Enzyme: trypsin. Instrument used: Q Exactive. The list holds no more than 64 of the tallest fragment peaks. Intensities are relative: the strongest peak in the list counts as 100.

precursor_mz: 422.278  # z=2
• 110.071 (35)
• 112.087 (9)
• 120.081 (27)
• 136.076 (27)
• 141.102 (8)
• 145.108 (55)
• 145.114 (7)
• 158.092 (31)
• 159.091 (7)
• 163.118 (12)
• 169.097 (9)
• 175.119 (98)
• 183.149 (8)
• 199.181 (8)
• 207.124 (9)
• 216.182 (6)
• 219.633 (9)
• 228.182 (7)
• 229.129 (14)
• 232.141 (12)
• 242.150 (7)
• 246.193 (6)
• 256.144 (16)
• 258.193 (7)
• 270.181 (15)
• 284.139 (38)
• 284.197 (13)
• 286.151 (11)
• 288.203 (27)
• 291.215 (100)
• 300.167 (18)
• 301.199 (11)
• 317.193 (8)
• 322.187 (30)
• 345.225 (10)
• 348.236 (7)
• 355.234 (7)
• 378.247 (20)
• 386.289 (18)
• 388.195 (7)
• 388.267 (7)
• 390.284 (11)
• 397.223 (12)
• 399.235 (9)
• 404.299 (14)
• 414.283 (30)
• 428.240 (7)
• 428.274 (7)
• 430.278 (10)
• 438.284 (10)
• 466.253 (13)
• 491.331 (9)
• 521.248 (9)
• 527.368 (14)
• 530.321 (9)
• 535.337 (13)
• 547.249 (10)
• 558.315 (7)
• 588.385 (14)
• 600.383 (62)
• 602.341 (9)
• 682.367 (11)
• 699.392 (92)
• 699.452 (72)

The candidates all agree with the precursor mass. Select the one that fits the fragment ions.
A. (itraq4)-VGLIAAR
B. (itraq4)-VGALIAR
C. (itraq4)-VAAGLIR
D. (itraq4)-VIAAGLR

A - (itraq4)-VGLIAAR.

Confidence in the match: confident, 99%
Assignments: immonium R-NH3 at 112.087, tag ion at 145.108, y1-NH3 at 158.092, y1 at 175.119, a1 at 216.182, y2-NH3 at 229.129, int. GLI at 284.197, y3-NH3 at 300.167, b2 at 301.199, y3 at 317.193, int. GLIA at 355.234, a3 at 386.289, b3 at 414.283, y4 at 430.278, b4 at 527.368, y6 at 600.383